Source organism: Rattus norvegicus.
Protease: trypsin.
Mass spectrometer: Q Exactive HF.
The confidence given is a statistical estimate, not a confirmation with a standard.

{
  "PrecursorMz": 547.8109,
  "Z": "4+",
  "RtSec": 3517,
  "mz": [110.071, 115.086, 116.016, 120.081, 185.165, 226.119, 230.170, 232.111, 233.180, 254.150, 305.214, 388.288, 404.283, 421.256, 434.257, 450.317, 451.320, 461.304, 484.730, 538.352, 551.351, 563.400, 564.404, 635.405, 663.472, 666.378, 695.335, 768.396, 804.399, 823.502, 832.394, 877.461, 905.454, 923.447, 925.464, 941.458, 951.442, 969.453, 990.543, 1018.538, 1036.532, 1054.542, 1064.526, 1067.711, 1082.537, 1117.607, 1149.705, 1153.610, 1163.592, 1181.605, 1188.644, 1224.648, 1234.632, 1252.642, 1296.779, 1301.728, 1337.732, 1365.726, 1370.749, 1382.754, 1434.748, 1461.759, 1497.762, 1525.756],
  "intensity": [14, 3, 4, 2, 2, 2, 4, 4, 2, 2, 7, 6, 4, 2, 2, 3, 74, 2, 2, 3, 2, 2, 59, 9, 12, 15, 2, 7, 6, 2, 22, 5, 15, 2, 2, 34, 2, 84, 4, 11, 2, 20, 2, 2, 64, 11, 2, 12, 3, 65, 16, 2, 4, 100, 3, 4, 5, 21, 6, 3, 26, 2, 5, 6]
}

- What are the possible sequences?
  (+304.21)-EM(+15.99)GGHHIVALC(+57.02)VLK(+304.21) (0.99)

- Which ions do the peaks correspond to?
  * 1252.642 = b9
* 969.453 = b6
* 451.320 = y1
* 1181.605 = b8
* 1082.537 = b7
* 564.404 = y2
* 941.458 = a6
* 832.394 = b5
* 1365.726 = b10
* 1054.542 = a7
* 1188.644 = b9-CH4SO
* 905.454 = b6-CH4SO
* 110.071 = Imm-H
* 663.472 = y3
* 1153.610 = a8
* 1018.538 = b7-CH4SO
* 1117.607 = b8-CH4SO
* 768.396 = b5-CH4SO
* 305.214 = whole tag
* 1525.756 = b11
* 804.399 = a5
* 1497.762 = a11
* 1337.732 = a10
* 1301.728 = b10-CH4SO
* 1234.632 = b9-H2O
* 1163.592 = b8-H2O
* 951.442 = b6-H2O
* 1064.526 = b7-H2O
* 1224.648 = a9
* 1461.759 = b11-CH4SO
* 695.335 = b4
* 823.502 = y4
* 421.256 = int(HIVA)
* 434.257 = b1

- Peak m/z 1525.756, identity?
  The signal at m/z 1525.756 corresponds to b11, namely the first 11 residues (EMGGHHIVALC), charge 1+.

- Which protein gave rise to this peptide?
  Hypoxanthine-guanine phosphoribosyltransferase (Hprt1, P27605), residues 56 to 69 (other genes whose proteins hold it: 1).